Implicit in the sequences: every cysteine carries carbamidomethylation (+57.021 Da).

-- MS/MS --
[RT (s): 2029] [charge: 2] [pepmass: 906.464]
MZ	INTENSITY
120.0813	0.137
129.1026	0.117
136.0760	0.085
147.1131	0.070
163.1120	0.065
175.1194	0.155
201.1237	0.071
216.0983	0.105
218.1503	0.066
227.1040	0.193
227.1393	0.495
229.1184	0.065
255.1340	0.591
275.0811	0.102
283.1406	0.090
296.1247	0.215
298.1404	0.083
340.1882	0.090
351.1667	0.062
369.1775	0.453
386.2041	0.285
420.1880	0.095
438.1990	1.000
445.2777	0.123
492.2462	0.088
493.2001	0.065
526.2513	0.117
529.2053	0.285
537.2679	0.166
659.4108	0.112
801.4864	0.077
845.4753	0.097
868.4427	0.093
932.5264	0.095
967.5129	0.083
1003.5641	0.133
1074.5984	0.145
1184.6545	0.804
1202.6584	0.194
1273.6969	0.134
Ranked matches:
* (+26)-DLNCVPEIADTLGAVAK (prob. 85%)
Theoretical neutral mass: 1810.9135 Da | Bond coverage: 9 of 16 | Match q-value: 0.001 | From protein: Protein arginine N-methyltransferase 5 (PRMT5, O14744) | Protein positions: 19-35 | Taxon: Homo sapiens
Identified fragments:
129.10  y1-H2O
147.11  y1
201.12  y2-NH3
218.15  y2
227.10  PE internal
227.14  a2
255.13  b2
275.08  NC internal
340.19  PEI internal
351.17  b3-H2O
369.18  b3
445.28  y5
526.25  PEIAD internal
529.21  b4
659.41  y7
845.48  y9
1184.65  y12

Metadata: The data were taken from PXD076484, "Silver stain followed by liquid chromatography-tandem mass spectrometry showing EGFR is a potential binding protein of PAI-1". organism=Homo sapiens. Conditions of this sample: strain: Panc-1; material: pancreatic ductal adenocarcinoma cells; treatment: pull-down with bait Flag-PAI-1; extract: anti-Flag immunoprecipitate. Proteins were subjected to digestion with trypsin. Mass spectrometer Q Exactive Plus, fragmentation HCD.